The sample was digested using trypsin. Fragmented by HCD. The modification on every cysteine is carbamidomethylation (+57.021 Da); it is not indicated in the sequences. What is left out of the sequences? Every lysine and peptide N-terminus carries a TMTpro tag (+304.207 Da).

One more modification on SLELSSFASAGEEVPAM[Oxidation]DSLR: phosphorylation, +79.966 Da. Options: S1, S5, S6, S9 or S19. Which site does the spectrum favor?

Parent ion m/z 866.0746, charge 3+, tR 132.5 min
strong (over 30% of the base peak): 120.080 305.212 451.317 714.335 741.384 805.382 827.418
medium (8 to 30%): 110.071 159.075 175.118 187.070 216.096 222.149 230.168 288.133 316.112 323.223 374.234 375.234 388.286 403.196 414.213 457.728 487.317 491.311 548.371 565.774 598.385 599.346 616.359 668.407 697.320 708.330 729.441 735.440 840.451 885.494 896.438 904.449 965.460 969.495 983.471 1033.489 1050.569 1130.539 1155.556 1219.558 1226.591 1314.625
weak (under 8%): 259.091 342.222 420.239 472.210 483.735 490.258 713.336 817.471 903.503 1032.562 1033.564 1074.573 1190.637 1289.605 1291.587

The site that agrees with b1 at 472.210, b3 at 714.335 and b4 at 827.418 is S1 and not S5. With the modification on S1 there is a fit to b1 at 472.210, b3 at 714.335 and b4 at 827.418; with it on S6 there is not. S1 accounts for b1 at 472.210, b3 at 714.335 and b4 at 827.418, which S9 cannot do. The modification is located at S1, i.e. S[Phospho]LELSSFASAGEEVPAM[Oxidation]DSLR.

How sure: very strong, 99%
Peak identities: 175.12 [y1], 375.23 [y3], 490.26 [y4], 708.33 [y6], 805.38 [y7], 403.20 [y7 2+], 904.45 [y8], 1033.49 [y9], 1219.56 [y11], 472.21 [b1], 714.34 [b3], 827.42 [b4], 741.38 [y7-CH4SO], 840.45 [y8-CH4SO], 969.50 [y9-CH4SO], 1155.56 [y11-CH4SO], 1226.59 [y12-CH4SO], 487.32 [b2-H3PO4], 616.36 [b3-H3PO4], 729.44 [b4-H3PO4], 896.44 [b5-H2O], 903.50 [b6-H3PO4], 983.47 [b6-H2O], 1050.57 [b7-H3PO4], 1130.54 [b7-H2O], 159.08 [AS internal], 187.07 [GE internal], 216.10 [SAG internal], 259.09 [EE internal], 316.11 [GEE internal], 120.08 [F immonium], 305.21 [whole tag]